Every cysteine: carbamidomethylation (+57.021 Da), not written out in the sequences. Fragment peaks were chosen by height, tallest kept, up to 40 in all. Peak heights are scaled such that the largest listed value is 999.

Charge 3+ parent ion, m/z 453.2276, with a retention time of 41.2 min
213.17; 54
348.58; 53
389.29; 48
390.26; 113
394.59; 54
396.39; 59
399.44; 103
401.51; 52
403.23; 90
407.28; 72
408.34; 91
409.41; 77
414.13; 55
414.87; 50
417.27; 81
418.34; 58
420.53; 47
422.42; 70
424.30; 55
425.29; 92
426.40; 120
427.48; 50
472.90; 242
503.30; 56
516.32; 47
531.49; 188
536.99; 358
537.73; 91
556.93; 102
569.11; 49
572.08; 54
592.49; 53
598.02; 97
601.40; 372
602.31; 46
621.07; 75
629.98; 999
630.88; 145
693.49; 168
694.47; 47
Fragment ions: {"y10^2+": 629.98, "y9^2+": 601.40, "y8^2+": 536.99, "y7^2+": 472.90, "y6-H2O^2+": 390.26, "y6^2+": 399.44, "b4": 414.13}
Rank 1: VGEQFTAM[Oxidation]FRR - firm
Molecular formula: C59H92N18O17S | Theoretical neutral mass: 1356.6609 Da | Cleavages seen: 5 of 10 | Measured neutral mass: 1356.661 Da | Stretches of unproven order: T6-R11

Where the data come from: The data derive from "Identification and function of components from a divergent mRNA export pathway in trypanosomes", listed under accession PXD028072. Species of origin: Trypanosoma cruzi Dm28c. Affinity-purified proteins were run into 4–12% NuPAGE gel, silver-stained, excised and digested in-gel with trypsin; peptides were analysed by nano LC-MS/MS on C18 with an Orbitrap (data-dependent CID). Sample details: strain: Dm28c; genotype: wild type. Digestion was done with trypsin. The mass spectrometer used for acquisition was LTQ Orbitrap XL ETD. Fragment m/z values are accurate only to about 0.5.